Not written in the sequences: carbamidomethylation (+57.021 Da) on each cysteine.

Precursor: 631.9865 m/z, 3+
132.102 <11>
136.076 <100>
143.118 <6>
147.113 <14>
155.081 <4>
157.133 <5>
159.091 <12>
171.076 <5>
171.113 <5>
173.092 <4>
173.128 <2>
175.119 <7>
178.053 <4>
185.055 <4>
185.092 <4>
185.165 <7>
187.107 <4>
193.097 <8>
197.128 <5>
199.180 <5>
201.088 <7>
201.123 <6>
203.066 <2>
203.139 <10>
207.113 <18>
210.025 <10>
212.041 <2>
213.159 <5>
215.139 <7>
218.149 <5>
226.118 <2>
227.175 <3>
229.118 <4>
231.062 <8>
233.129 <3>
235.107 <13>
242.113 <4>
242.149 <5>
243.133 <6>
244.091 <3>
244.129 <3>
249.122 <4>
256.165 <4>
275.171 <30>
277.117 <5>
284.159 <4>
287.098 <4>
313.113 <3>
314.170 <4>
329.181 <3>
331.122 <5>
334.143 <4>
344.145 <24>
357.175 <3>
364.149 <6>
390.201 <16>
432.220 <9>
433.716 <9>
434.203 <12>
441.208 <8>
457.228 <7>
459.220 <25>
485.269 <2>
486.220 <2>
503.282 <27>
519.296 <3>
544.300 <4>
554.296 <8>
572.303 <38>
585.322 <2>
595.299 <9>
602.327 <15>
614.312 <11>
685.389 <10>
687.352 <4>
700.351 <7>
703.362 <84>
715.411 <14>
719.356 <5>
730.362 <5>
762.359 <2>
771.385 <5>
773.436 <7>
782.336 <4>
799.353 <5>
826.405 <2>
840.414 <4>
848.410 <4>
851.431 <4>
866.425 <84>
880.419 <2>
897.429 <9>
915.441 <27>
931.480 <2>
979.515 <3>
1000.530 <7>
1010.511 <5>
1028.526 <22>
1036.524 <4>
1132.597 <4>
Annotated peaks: imm Y at 136.076, y8+ at 866.425, y7+ at 703.362, y3+ at 275.171, b9+ at 915.441, y5+ at 503.282, b3+ at 344.145, b10+ at 1028.526, YA-CO internal at 207.113, y4+ at 390.201, y1+ at 147.113, YA internal at 235.107, y6-H2O+ at 614.312, b9-H2O+ at 897.429, y8++ at 433.716, b2+ at 231.062, EI-CO internal at 215.139, b4+ at 457.228, a10+ at 1000.530, AE internal at 201.088, b6+ at 700.351, GI-CO internal at 143.118, EI internal at 243.133, YAE internal at 364.149, y2-NH3+ at 201.123, b7+ at 771.385, N[Deamidated]ASG internal at 331.122, y2+ at 218.149, b10-H2O+ at 1010.511, II-CO internal at 199.180, GI internal at 171.113, AE-CO internal at 173.092, AEI internal at 314.170, DI internal at 229.118, b8-H2O+ at 840.414, y8-H2O+ at 848.410, y10+ at 1036.524, b5-H2O++ at 284.159, KN[Deamidated] internal at 244.129, DGA internal at 244.091, II internal at 227.175, IDGA internal at 357.175, ASGI internal at 329.181, y9+ at 979.515, a2+ at 203.066, b5+ at 585.322, y5-H2O+ at 485.269
Ranked matches:
1. DDIIKN[Deamidated]ASGIYAEIDGAK [99%]
Modifications: deamidation on N6 | Precursor error: +0.5 ppm | Explained intensity: 65% | Cleavages seen: 15 of 17 | Protein: Laminin subunit alpha-4 (LAMA4, Q16363) | Location: 552-569 | Protein's organism: Homo sapiens | Residues the ladder does not order: A12-E13

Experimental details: The biological material was derived from Homo sapiens. The sample: material: lung tissue; clinical group: lung adenocarcinoma tumor; method: nanoLC-MS/MS, Q Exactive Plus, data-dependent, label-free. The fragmentation method was HCD.